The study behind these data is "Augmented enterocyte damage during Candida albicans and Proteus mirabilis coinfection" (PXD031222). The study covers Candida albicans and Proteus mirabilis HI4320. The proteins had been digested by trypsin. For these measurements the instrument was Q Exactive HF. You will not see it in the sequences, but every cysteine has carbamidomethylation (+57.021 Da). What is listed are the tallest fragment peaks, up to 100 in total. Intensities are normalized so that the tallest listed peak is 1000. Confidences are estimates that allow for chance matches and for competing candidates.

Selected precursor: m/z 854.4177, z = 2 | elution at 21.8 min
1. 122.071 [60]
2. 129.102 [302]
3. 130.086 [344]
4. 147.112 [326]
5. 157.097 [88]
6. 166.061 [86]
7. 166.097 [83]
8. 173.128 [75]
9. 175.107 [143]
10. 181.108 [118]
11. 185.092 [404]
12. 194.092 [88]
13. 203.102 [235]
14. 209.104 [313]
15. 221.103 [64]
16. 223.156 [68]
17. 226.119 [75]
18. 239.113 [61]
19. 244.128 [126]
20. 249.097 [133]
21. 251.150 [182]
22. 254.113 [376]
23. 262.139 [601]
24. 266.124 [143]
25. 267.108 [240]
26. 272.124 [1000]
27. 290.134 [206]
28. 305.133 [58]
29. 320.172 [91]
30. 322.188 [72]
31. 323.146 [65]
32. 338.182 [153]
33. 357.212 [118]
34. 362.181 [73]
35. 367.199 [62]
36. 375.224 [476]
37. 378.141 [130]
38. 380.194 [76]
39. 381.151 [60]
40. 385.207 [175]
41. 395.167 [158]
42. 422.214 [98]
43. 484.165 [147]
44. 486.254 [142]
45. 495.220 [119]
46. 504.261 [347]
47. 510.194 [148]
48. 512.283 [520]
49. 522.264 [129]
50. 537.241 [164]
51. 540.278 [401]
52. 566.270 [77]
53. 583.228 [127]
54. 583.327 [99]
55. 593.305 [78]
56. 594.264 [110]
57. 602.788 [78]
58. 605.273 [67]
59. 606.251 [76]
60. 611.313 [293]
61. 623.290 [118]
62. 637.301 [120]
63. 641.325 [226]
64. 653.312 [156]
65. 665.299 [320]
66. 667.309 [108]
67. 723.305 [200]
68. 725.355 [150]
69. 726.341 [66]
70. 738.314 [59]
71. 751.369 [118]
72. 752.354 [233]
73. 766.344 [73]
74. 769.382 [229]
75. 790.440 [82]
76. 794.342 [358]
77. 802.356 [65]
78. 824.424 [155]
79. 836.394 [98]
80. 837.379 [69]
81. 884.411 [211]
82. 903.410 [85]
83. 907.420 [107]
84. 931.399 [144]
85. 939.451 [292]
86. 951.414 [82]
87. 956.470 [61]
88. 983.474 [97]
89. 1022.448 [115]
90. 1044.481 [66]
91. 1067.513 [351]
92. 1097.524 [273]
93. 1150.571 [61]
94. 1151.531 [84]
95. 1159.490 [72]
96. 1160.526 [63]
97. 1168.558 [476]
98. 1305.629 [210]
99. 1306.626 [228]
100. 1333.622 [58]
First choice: TTSLHANVDQHEIDK, probability 0.99
Elemental formula: C71H114N22O27 | Precursor mass error: -0.9 ppm | Explained intensity: 73%
Ion assignments:
m/z 272.124: b_3-H2O
m/z 262.139: y_2
m/z 512.283: a_5
m/z 375.224: y_3
m/z 1168.558: y_10
m/z 185.092: b_2-H2O
m/z 540.278: b_5
m/z 1067.513: b_10
m/z 504.261: y_4
m/z 130.086: y_1-NH3
m/z 147.112: y_1
m/z 209.104: HA internal
m/z 129.102: y_1-H2O
m/z 611.313: b_6
m/z 939.451: b_9
m/z 1097.524: y_9
m/z 267.108: HE internal
m/z 203.102: b_2
m/z 752.354: y_6-NH3
m/z 769.382: y_6
m/z 1306.626: y_11 13C
m/z 641.325: y_5
m/z 884.411: y_7
m/z 1305.629: y_11
m/z 290.134: b_3
m/z 251.150: LH internal
m/z 385.207: b_4-H2O
m/z 395.167: QHE internal
m/z 653.312: y_11++
m/z 824.424: b_8
m/z 338.182: SLH internal
m/z 725.355: b_7
m/z 510.194: DQHE internal
m/z 266.124: QH internal
m/z 175.107: a_2
m/z 486.254: y_4-H2O
m/z 249.097: HE-H2O internal
m/z 522.264: b_5-H2O
m/z 244.128: y_2-H2O
m/z 495.220: HEID internal
m/z 181.108: HA-CO internal
m/z 751.369: y_6-H2O
m/z 357.212: y_3-H2O
m/z 667.309: b_12++
m/z 422.214: HANV internal
m/z 983.474: y_8
m/z 320.172: SLH-H2O internal
m/z 1151.531: y_10-NH3
m/z 602.788: b_11++
m/z 593.305: b_6-H2O
m/z 380.194: HEI internal
m/z 362.181: HEI-H2O internal
m/z 322.188: LHA internal
m/z 223.156: LH-CO internal
m/z 323.146: HAN internal
m/z 239.113: HE-CO internal
m/z 381.151: DQH internal
m/z 1333.622: b_12